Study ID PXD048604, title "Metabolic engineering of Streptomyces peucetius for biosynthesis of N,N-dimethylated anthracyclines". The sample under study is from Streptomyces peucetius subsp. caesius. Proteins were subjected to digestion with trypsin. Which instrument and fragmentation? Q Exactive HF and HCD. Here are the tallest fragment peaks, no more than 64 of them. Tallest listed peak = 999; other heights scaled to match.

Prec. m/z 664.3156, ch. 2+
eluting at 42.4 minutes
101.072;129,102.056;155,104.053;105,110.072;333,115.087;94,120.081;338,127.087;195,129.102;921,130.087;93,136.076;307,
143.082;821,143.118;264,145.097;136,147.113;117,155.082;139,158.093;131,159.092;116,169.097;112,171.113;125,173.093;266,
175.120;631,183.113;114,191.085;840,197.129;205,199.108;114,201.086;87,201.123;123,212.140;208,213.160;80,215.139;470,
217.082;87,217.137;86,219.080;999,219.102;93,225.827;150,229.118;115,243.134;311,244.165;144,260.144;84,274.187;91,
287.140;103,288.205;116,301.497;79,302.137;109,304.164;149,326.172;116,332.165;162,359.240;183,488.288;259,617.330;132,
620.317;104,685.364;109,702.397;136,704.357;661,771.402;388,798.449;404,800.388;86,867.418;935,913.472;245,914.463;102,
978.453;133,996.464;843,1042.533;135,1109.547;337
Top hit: SMIEYSEEALR
Conf.: confident
Other possibilities: none in contention
Formula: C56H90N14O21S
Theoretical neutral mass: 1326.6126 Da
Precursor error: +3.1 ppm
Explained intensity: 52%
Measured neutral mass: 1326.617 Da
Stretches of unproven order: S1-M2
Marked peaks: 102.056 (imm E), 104.053 (imm M), 136.076 (imm Y), 158.093 (y1-NH3), 173.093 (internal EA-CO), 175.120 (y1), 191.085 (a2), 201.086 (internal EA), 215.139 (internal IE-CO), 217.082 (internal SE), 219.080 (b2), 243.134 (internal IE), 288.205 (y2), 304.164 (a3), 332.165 (b3), 359.240 (y3), 488.288 (y4), 617.330 (y5), 704.357 (y6), 867.418 (y7), 978.453 (y8-H2O), 996.464 (y8), 1109.547 (y9)